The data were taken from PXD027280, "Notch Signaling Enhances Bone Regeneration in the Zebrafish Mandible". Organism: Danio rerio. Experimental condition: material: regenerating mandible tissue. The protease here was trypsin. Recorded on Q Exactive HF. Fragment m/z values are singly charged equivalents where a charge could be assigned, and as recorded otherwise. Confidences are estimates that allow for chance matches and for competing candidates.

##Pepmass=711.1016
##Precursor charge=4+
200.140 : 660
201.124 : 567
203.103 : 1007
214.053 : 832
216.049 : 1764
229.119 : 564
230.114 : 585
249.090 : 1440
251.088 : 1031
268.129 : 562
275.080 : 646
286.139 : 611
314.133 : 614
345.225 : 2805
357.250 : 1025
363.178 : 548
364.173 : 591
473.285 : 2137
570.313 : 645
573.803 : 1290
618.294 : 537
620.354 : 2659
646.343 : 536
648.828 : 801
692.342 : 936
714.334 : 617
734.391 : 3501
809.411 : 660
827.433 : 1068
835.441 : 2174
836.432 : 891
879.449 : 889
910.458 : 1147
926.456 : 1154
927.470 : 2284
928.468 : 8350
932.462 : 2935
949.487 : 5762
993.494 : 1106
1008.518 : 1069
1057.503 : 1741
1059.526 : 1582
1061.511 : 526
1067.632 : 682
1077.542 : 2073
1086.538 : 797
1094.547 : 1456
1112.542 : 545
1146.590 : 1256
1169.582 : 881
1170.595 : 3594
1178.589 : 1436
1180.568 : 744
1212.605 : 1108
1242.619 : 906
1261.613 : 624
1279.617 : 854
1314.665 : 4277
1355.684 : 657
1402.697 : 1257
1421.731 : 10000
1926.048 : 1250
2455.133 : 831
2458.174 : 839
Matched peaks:
- 345.225: y3
- 473.285: y4
- 620.354: y5
- 734.391: y6
- 835.441: y7
- 949.487: y8
- 1077.542: y9
- 1178.589: y10
- 1279.617: y11
- 714.334: b7
- 827.433: b8
- 928.468: b9
- 932.462: y8-NH3
- 1059.526: y9-H2O
- 1261.613: y11-H2O
- 809.411: b8-H2O
- 910.458: b9-H2O
- 1112.542: b11-H2O
- 1314.665: b13-H2O
- 201.124: internal VT
- 203.103: internal TT
- 230.114: internal TQ
Potential peptides:
1. SVTSTHTITTTTTTETTQNTNFQGIR, 0.90
Molecular formula: C117H193N35O47; Monoisotopic mass: 2840.3788 Da; Error: -0.5 ppm; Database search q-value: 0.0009; Observed mass: 2840.377 Da; Residues whose order the peaks leave open: S1-T7, T10-E15, G24-R26